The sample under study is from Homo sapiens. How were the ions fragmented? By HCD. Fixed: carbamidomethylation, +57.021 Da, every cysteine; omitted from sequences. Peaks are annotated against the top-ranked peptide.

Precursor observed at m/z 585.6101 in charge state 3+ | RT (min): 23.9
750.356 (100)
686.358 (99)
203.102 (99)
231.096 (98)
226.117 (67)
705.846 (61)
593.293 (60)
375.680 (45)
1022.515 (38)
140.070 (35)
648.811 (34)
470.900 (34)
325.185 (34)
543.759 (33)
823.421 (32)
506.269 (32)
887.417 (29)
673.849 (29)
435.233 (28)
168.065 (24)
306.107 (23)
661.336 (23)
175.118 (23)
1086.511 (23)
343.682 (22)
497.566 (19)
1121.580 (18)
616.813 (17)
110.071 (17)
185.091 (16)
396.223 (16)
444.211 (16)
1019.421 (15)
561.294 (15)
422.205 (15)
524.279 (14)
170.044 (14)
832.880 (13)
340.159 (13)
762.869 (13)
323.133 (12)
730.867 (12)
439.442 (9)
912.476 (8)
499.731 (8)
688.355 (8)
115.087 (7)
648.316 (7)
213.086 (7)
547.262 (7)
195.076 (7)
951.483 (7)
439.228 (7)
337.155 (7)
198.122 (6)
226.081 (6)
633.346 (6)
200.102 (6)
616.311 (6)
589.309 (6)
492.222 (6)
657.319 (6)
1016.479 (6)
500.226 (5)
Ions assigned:
m/z 750.356: y6
m/z 686.358: y6-CH4SO
m/z 203.102: a2
m/z 231.096: b2
m/z 226.117: int PQ
m/z 705.846: y12 2+
m/z 593.293: y10 2+
m/z 375.680: y6 2+
m/z 1022.515: y9-CH4SO
m/z 648.811: y11-NH3 2+
m/z 470.900: y12 3+
m/z 325.185: int PQV
m/z 543.759: y9 2+
m/z 823.421: y7-CH4SO
m/z 506.269: y4
m/z 887.417: y7
m/z 673.849: y12-CH4SO 2+
m/z 435.233: y3
m/z 661.336: int PQVAQH
m/z 175.118: y1
m/z 1086.511: y9
m/z 343.682: y6-CH4SO 2+
m/z 1121.580: y10-CH4SO
m/z 110.071: H immonium
m/z 396.223: int PQVA
m/z 444.211: y7 2+
m/z 561.294: y10-CH4SO 2+
m/z 524.279: int PQVAQ
m/z 340.159: int NPQ
m/z 762.869: y13 2+
m/z 730.867: y13-CH4SO 2+
m/z 499.731: y8-NH3 2+
m/z 213.086: b2-H2O
m/z 439.228: int NPQV
m/z 198.122: int PQ-CO
m/z 200.102: int AQ
m/z 589.309: y5-CH4SO
m/z 657.319: y11 2+
Peptide call: TENPQVAQHPM[Oxidation]APYR
Confidence in the match: 99%
Calculated mass: 1753.8206 Da; Cleavages seen: 10 of 14; From protein: RIB43A-like with coiled-coils protein 1 (RIBC1, Q8N443); Observed mass: 1753.808 Da; Order taken from the database: T1-E2, A7-Q8, P10-M11, P13-Y14